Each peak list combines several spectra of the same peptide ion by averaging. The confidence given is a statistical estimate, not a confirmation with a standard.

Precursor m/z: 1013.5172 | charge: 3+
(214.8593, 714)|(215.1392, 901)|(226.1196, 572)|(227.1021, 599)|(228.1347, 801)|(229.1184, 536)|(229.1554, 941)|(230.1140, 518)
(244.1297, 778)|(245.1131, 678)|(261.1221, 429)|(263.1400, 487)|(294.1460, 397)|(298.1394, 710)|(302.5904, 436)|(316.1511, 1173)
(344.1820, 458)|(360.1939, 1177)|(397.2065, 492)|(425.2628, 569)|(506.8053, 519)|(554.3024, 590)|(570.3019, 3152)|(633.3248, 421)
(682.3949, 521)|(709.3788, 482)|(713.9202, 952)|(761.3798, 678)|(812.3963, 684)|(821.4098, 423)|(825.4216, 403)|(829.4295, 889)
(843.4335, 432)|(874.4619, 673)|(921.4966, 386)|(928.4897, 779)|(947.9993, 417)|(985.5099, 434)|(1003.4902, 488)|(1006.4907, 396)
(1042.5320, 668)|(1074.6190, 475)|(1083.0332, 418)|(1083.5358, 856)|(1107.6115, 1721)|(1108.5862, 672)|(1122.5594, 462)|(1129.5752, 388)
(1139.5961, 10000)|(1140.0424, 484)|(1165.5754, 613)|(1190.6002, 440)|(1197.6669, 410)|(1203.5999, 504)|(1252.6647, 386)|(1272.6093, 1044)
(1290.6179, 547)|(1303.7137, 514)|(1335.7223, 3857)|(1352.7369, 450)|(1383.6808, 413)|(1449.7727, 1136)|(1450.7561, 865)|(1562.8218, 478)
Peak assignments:
m/z 425.2628: y3
m/z 829.4295: y6
m/z 928.4897: y7
m/z 1042.5320: y8
m/z 1139.5961: y9
m/z 570.3019: y9++
m/z 1335.7223: y11
m/z 1449.7727: y12
m/z 1562.8218: y13
m/z 1083.0332: y18++
m/z 316.1511: b3
m/z 633.3248: b6
m/z 761.3798: b7
m/z 874.4619: b8
m/z 1003.4902: b9
m/z 1203.5999: b11
m/z 1290.6179: b12
m/z 812.3963: y6-NH3
m/z 1122.5594: y9-NH3
m/z 298.1394: b3-H2O
m/z 985.5099: b9-H2O
m/z 1272.6093: b12-H2O
m/z 228.1347: int(LN)
m/z 229.1184: int(DL)
m/z 1083.5358: y18++ isotope
m/z 1450.7561: y12 isotope
Sequences that fit:
* LSDLGFQIEEASWLNPVPNVW[Dioxidation]SVHIR (secure, 99%)
Mods: dioxidation on W21
Formula: C139H208N36O41
Monoisotopic mass: 3037.5298 Da
Bonds covered: 15 of 25
Protein's organism: Escherichia coli
Stretches of unproven order: L1-D3, L4-F6, E10-A11, P16-V17, W21-V23, H24-R26

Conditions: The sample material stems from Escherichia coli. Fragmented using HCD.